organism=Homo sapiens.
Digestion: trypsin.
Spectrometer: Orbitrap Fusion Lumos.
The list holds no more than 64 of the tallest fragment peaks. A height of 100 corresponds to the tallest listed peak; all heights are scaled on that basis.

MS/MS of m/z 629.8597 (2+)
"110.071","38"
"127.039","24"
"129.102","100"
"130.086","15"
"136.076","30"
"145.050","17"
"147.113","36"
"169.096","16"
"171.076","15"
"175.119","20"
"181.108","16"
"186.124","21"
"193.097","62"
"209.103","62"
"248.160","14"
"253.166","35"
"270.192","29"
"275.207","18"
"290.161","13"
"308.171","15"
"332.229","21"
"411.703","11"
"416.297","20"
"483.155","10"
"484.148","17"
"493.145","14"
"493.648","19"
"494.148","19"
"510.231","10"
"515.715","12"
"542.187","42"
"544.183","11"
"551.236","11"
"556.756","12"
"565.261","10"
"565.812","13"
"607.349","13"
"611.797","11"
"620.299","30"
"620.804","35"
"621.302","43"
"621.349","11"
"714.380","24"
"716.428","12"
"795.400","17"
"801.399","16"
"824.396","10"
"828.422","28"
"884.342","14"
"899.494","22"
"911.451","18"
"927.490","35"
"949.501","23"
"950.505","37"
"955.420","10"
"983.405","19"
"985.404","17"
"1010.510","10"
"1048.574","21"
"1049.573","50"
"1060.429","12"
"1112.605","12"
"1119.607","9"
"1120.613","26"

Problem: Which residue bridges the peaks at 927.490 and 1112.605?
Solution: Subtraction gives 185.115, which matches the residue mass of lysine (K) with carbamidomethylation (185.116).

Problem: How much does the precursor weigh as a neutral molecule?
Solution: Neutral mass: 1257.705 Da; formula: (m/z − 1.00728) × 2.

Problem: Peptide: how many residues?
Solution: Number of residues: 10.

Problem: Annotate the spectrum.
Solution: [(129.10, "y1-H2O"), (147.11, "y1"), (253.17, "b2-NH3"), (927.49, "b8"), (270.19, "b2"), (828.42, "b7"), (714.38, "b6"), (899.49, "a8"), (332.23, "y2"), (130.09, "y1-NH3"), (1112.61, "b9"), (621.35, "parent-NH3++")]

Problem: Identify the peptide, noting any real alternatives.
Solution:
1. LRSEIDNVK[Carbamidomethyl]K - 0.90

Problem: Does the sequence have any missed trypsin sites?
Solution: The chain stayed uncut after R2, which makes 1.

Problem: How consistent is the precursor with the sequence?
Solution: With a calculated m/z of 629.8593, the error comes to +0.6 ppm.

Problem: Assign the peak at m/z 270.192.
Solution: The ion at m/z 270.192 is b2, corresponding to the first 2 residues (LR), charge 1+.